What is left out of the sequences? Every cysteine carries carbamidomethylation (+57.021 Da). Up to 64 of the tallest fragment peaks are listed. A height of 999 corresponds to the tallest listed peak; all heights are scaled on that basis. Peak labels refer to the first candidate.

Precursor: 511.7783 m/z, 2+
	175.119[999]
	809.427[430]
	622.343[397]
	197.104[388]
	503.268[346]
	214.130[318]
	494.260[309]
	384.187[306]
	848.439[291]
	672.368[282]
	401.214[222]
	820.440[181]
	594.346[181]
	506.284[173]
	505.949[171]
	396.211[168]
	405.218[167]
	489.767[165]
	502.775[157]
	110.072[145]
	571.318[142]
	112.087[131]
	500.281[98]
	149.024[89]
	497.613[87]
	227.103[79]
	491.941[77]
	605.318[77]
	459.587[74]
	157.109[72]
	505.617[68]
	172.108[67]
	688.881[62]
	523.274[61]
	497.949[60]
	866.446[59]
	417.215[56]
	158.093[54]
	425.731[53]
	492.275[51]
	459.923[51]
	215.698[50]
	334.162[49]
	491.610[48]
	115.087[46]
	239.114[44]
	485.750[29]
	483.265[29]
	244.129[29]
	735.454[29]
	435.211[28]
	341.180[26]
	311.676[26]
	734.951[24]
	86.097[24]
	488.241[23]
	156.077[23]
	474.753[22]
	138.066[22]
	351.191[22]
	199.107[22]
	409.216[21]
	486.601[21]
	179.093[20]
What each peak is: 175.119 y1, 401.214 y3, 500.281 y4, 571.318 y5, 672.368 y6, 809.427 y7, 405.218 y7^2, 483.265 y8^2, 214.130 b2, 351.191 b3, 523.274 b5, 622.343 b6, 311.676 b6^2, 848.439 b8, 157.109 y1-H2O, 158.093 y1-NH3, 384.187 y3-NH3, 396.211 y7-H2O^2, 474.753 y8-NH3^2, 197.104 b2-NH3, 334.162 b3-NH3, 435.211 b4-NH3, 605.318 b6-NH3, 594.346 a6, 820.440 a8, 502.775 parent-H2O^2, 503.268 parent-NH3^2, 199.107 internal PE-CO, 227.103 internal PE, 239.114 internal HT, 409.216 internal HTAV, 110.072 immonium H, 112.087 immonium R-NH3
Suggested sequence: GRHTAVPER (99%)
PTMs: none
Monoisotopic mass: 1021.5417 Da
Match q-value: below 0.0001
Protein's organism: Frankia alni
Neutral mass: 1021.542 Da

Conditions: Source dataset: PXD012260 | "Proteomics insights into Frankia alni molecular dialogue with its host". Sampled organism(s): Frankia alni ACN14a. Sample conditions: strain: ACN14a. Digestion enzyme: trypsin. Instrument | Q Exactive.